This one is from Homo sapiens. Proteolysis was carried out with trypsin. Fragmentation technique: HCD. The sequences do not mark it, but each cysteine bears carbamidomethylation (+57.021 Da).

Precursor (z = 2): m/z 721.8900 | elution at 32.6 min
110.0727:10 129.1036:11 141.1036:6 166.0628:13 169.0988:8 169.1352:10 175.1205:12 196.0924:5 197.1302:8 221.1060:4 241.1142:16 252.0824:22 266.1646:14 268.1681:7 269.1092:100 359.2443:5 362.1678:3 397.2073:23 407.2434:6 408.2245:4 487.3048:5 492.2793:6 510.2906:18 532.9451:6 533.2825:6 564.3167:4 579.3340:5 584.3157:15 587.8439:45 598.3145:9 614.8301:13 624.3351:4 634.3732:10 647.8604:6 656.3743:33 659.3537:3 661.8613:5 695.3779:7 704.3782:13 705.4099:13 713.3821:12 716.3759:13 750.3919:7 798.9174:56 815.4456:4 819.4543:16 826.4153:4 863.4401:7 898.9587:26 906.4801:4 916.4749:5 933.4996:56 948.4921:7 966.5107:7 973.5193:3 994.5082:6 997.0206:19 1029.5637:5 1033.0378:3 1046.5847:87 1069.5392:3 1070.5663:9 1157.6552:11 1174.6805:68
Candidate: MHKLNNAFQALR
Chance of being right: 0.99
Mods: none | Chemical formula: C63H103N21O16S | Error: +2.9 ppm | Cleavages seen: 10 of 11 | From protein: Class A basic helix-loop-helix protein 15 (BHLHA15, Q7RTS1) | Residues: 88-99 | Organism: Homo sapiens
Ions assigned:
269.1092 b2
1046.5847 y9
1174.6805 y10
933.4996 y8
587.8439 y10++
656.3743 y11++
397.2073 b3
510.2906 b4
241.1142 a2
819.4543 y7
266.1646 internal HK
705.4099 y6
713.3821 prec-NH3++
175.1205 y1
1157.6552 y10-NH3
110.0727 immonium H
634.3732 y5
492.2793 b4-H2O
647.8604 y11-NH3++
487.3048 y4
916.4749 y8-NH3
359.2443 y3
579.3340 y10-NH3++
1029.5637 y9-NH3
624.3351 b5